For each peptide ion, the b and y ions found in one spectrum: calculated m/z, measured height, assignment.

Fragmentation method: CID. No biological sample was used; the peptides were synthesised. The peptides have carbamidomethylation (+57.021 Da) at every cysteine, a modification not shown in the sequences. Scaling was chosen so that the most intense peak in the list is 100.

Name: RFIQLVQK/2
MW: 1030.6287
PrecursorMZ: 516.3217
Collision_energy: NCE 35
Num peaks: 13
147.113 2 y1+
275.171 14 y2+
329.705 6 b5++
374.240 10 y3+
379.240 4 b6++
417.261 8 b3+
487.324 14 y4+
545.319 22 b4+
615.382 2 y5+
658.404 51 b5+
757.472 100 b6+
875.535 4 y7+
885.531 43 b7+

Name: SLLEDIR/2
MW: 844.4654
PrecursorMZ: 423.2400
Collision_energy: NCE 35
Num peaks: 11
175.119 1 y1+
201.123 34 b2+
288.203 13 y2+
314.207 11 b3+
323.182 17 y5++
379.724 2 y6++
403.230 7 y3+
443.250 3 b4+
532.273 30 y4+
558.277 8 b5+
645.357 100 y5+

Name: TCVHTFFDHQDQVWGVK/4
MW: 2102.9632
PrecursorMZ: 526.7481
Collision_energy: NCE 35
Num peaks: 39
245.145 2 y4++
249.610 2 b4++
262.086 11 b2+
300.134 4 b5++
303.203 5 y3+
361.154 1 b3+
373.668 2 b6++
382.499 2 b9+++
425.185 7 b10+++
463.528 9 b11+++
480.251 8 y8++
489.282 19 y4+
498.213 12 b4+
502.577 7 y12+++
504.716 4 b8++
506.214 5 b12+++
536.260 4 y13+++
548.780 4 y9++
573.245 9 b9++
581.946 8 y14+++
588.350 6 y5+
599.261 1 b5+
601.263 1 b14+++
606.294 1 y10++
614.969 100 y15+++
637.275 1 b10++
668.312 56 y16+++
679.828 27 y11++
694.788 4 b11++
716.409 7 y6+
753.362 12 y12++
758.817 14 b12++
803.886 13 y13++
808.352 6 b13++
831.436 8 y7+
872.416 1 y14++
921.950 1 y15++
929.902 5 b15++
959.495 1 y8+

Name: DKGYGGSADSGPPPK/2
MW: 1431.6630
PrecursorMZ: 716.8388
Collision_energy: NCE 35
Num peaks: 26
244.166 21 y2+
301.151 3 b3+
341.218 12 y3+
368.667 3 b8++
438.271 21 y4+
464.214 18 b4+
495.293 12 y5+
521.235 12 b5+
578.257 9 b6+
582.325 94 y6+
595.278 15 y13++
643.786 6 b14++
659.325 48 y14++
665.289 15 b7+
697.352 15 y7+
736.326 6 b8+
768.389 18 y8+
851.353 55 b9+
855.421 21 y9+
912.442 27 y10+
938.385 3 b10+
969.464 100 y11+
995.406 9 b11+
1092.459 6 b12+
1132.527 30 y12+
1189.512 88 b13+

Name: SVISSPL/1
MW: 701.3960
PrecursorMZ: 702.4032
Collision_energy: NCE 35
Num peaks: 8
229.155 30 y2+
300.192 21 b3+
316.187 13 y3+
387.224 2 b4+
403.219 17 y4+
474.256 100 b5+
516.303 17 y5+
571.309 6 b6+